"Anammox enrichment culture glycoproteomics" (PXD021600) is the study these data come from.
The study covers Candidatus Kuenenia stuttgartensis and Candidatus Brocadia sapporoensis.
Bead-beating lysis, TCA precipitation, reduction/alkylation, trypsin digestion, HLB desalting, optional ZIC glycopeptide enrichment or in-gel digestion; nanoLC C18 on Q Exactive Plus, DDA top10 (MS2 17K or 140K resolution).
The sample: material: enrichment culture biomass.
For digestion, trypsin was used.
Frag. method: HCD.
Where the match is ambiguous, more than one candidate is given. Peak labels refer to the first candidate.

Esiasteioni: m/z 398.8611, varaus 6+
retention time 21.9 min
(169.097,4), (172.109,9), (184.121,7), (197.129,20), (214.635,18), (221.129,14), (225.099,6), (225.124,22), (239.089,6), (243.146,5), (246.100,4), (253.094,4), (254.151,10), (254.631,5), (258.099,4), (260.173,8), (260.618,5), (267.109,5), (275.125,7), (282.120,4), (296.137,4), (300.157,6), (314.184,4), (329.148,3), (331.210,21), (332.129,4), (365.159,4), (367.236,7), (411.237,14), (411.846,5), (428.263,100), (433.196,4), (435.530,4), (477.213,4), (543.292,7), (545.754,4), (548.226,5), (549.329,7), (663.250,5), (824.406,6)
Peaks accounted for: {"int PA": 169.097, "y1-NH3": 172.109, "y4 2+": 214.635, "int SH": 225.099, "b2-H2O": 225.124, "y2-NH3": 243.146, "int HD": 253.094, "y2": 260.173, "int HE": 267.109, "int HH": 275.125, "int GSH": 282.120, "int HSA": 296.137, "b3": 300.157, "y3-NH3": 314.184, "y3": 331.210, "y4-NH3": 411.237, "y4": 428.263, "int HSAH": 433.196, "y5": 543.292, "y10 2+": 545.754, "y8": 824.406}
Possible sequences:
#1 ELGITAGSHSAHHHESGHDPAAR[Methyl] - 0.40